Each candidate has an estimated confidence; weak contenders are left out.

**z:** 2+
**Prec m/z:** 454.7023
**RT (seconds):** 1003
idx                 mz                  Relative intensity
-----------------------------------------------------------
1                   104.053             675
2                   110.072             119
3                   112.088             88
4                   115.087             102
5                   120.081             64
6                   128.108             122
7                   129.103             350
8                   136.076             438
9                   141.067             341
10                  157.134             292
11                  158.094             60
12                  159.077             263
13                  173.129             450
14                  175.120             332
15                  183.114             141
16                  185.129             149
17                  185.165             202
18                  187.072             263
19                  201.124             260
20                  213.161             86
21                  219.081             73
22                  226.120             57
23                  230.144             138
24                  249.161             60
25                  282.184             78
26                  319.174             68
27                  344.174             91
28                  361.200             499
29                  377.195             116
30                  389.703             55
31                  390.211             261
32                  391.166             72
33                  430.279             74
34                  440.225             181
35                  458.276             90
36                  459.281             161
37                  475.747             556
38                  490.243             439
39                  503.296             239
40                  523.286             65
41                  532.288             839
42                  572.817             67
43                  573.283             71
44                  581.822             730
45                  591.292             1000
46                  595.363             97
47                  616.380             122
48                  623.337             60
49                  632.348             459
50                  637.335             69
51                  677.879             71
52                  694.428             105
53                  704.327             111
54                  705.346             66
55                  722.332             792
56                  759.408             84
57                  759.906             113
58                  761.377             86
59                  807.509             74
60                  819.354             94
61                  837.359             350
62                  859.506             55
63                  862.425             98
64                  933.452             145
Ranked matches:
* ADMTEWR [near certain]
Mods: none
Molecular formula: C38H57N11O13S
Calculated mass: 907.3858 Da
Precursor mass error: +4.7 ppm
Measured neutral mass: 907.390 Da
Order not shown by the fragments: none
Fragment ions: 104.053 -> immonium M, 112.088 -> immonium R-NH3, 158.094 -> y1-NH3, 159.077 -> a2, 175.120 -> y1, 187.072 -> b2, 344.174 -> y2-NH3, 361.200 -> y2, 490.243 -> y3, 573.283 -> y4-H2O, 591.292 -> y4, 704.327 -> y5-H2O, 722.332 -> y5, 819.354 -> y6-H2O, 837.359 -> y6
Likely also present: LALYKEHTDKLLASGR, 4+, precursor 454.51. Ions: 185.129 -> b2, 319.174 -> y3, 390.211 -> y4, 503.296 -> y5, 616.380 -> y6, 859.506 -> y8

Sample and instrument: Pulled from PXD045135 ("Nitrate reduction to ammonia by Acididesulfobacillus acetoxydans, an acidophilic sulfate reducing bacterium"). Derived from Acididesulfobacillus acetoxydans. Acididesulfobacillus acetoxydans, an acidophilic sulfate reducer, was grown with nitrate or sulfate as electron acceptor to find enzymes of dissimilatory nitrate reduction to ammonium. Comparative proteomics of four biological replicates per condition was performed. The sample: strain: DSM 29876; material: cells; medium: anoxic basal medium with glycerol and yeast extract; time: mid-exponential phase; treatment: nitrate as electron acceptor (20 mM nitrate). The proteins had been digested by trypsin. Peptides were fragmented with HCD and the spectra were recorded on Orbitrap Exploris 480.